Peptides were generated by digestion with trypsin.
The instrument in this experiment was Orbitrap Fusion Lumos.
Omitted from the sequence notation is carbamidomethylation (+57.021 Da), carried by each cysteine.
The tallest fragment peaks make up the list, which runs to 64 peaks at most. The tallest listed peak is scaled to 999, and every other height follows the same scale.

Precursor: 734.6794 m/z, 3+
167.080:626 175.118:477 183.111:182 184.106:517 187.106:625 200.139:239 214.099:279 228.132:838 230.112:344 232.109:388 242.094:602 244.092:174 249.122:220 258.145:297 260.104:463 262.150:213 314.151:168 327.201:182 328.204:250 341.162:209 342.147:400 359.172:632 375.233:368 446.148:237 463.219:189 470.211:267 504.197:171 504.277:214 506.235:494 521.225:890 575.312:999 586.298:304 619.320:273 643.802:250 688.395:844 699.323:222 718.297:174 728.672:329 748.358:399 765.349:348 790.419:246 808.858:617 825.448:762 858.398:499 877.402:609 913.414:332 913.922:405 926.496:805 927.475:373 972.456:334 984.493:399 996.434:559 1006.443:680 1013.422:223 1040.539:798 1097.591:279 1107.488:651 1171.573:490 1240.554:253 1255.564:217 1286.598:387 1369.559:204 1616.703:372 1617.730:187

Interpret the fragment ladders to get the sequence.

Precursor at m/z 734.6794 and 3+, hence neutral mass 2201.016 Da.

The y series goes from the C-terminus, and its starting value is water plus a proton (19.018):
y1 175.118: +156.100 = R
y2 262.150: +87.032 = S
y3 375.233: +113.083 = L/I
y4 504.277: +129.044 = E
y5 575.312: +71.035 = A
y6 688.395: +113.083 = L/I
y7 825.448: +137.053 = H
y8 926.496: +101.048 = T
y9 1040.539: +114.043 = N
y10 1171.573: +131.034 = M
y11 1286.598: +115.025 = D
y? 1616.703: +330.105 = an open gap
What is left from the last y ion to MH+: 585.32 = an open gap

b ions: N-terminus first, starting mass one proton (1.007):
b2 260.104: +259.097 = a gap that fits C(+57.02) + V, or M + Q (order open)
b3 359.172: +99.068 = V
b5 586.298: +227.126 = a gap that fits A + R, or L/I + N, or Q + V (order open)

What the steps support is [259.097]V[227.126][330.105]DMNTHLAELSR; they leave the rest open. Each L may be isoleucine.

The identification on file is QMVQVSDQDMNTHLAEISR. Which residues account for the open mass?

259.097: QM, 259.099 by calculation
227.126: QV, 227.127 by calculation
330.105: SDQ, 330.118 by calculation
Calculated mass 2201.021 Da; observed 2201.016 Da.

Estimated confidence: confident
Peak identities:
y1: 175.118
internal-VS: 187.106
internal-VQ-CO: 200.139
internal-VQ: 228.132
a2: 232.109
b2-H2O: 242.094
internal-DQ: 244.092
b2: 260.104
y2: 262.150
internal-VQV: 327.201
b3-H2O: 341.162
b3-NH3: 342.147
b3: 359.172
y3: 375.233
internal-SDQD: 446.148
b4-NH3: 470.211
y4: 504.277
y5: 575.312
b5: 586.298
y11 2+: 643.802
y6: 688.395
y12-NH3 2+: 699.323
precursor-H2O 3+: 728.672
y13 2+: 765.349
y14 2+: 808.858
y7: 825.448
y15 2+: 858.398
y16-H2O 2+: 913.414
y16-NH3 2+: 913.922
y8: 926.496
b9-H2O: 1013.422
y9: 1040.539
y10: 1171.573
y11: 1286.598
y14: 1616.703